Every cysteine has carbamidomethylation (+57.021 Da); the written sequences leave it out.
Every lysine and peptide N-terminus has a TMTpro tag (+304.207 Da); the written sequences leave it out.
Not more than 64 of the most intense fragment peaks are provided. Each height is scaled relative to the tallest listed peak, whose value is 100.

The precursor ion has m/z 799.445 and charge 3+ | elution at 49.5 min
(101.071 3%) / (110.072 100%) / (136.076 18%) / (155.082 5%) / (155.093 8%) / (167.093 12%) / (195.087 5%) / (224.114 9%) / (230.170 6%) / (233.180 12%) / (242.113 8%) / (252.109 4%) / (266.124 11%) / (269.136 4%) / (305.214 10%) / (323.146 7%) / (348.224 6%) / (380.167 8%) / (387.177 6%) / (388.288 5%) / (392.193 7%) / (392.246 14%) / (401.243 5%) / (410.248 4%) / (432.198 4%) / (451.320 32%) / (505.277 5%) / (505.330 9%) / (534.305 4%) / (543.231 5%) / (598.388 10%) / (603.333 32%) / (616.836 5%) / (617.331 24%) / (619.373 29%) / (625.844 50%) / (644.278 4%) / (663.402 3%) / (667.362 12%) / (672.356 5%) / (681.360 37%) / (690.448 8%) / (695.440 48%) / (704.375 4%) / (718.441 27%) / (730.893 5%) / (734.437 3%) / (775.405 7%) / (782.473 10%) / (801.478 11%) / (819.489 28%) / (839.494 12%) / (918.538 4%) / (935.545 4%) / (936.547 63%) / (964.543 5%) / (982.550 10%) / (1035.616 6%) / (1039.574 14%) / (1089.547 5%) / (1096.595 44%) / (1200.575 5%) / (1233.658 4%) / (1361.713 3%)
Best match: SLNVTYGGHQVPGSPFK
Match probability: 99%
PTMs: only the fixed ones
Molecular formula: C97[13C]14H172N24[15N]4O30
Theoretical neutral mass: 2395.3145 Da
Explained intensity: 75%
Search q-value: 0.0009
Protein's organism: Homo sapiens
Order not fixed by the main ion series: none
Matched peaks: 101.071 (imm. Q), 110.072 (imm. H), 136.076 (imm. Y), 155.082 (int PG), 167.093 (int GH-28), 195.087 (int GH), 242.113 (int PGS), 252.109 (int GGH), 266.124 (int HQ), 305.214 (intact tag), 323.146 (int GHQ), 348.224 (y3^2+), 380.167 (int GGHQ), 392.246 (b1), 451.320 (y1), 505.330 (b2), 598.388 (y2), 617.331 (b9^2+), 619.373 (b3), 672.356 (b10-18^2+), 681.360 (b10^2+), 690.448 (a4), 695.440 (y3), 718.441 (b4), 730.893 (b11^2+), 782.473 (y4), 801.478 (b5-18), 819.489 (b5), 839.494 (y5), 918.538 (y6-18), 936.547 (y6), 964.543 (b6-18), 982.550 (b6), 1035.616 (y7), 1039.574 (b7), 1096.595 (b8), 1233.658 (b9), 1361.713 (b10)

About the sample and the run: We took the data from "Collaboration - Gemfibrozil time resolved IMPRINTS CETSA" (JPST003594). Taxon: Homo sapiens. Cleavage enzyme: trypsin. Run on Q Exactive, fragmented with HCD.